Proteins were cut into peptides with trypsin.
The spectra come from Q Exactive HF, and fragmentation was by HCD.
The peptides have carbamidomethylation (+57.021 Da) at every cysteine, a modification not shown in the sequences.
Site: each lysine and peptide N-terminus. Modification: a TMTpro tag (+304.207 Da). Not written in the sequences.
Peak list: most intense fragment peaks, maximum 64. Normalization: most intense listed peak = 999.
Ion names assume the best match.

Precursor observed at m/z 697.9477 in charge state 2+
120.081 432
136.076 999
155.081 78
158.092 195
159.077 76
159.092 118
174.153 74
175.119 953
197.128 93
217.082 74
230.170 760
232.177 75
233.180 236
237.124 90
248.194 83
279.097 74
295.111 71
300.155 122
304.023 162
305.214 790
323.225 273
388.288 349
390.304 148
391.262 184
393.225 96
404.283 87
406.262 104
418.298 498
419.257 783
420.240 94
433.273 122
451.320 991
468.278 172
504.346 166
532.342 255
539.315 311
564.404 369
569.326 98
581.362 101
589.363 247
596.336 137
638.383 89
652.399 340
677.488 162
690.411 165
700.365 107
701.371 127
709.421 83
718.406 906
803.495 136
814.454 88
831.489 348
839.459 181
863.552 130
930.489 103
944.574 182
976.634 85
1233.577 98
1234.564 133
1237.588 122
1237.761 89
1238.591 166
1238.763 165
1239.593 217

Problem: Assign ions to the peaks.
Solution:
y1	451.320
y2	564.404
y3	677.488
y5	863.552
y6	976.634
b1	419.257
b2	532.342
b3	589.363
b4	718.406
b5	831.489
b6	944.574
a1	391.262
a2	504.346
a4	690.411
a5	803.495
int. LGE	300.155
tag ion	305.214

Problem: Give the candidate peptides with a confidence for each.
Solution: NLGEILK
Certainty: 99%

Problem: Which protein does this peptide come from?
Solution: 2-iminobutanoate/2-iminopropanoate deaminase (Rida, P52759), residues 61 to 67; the same sequence is also encoded elsewhere (other genes: 1).

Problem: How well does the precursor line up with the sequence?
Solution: The theoretical value, m/z 697.9468, yields a relative error of +1.3 ppm.

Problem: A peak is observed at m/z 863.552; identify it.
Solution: m/z 863.552, ion y5, the last 5 residues (GEILK), charge 1+.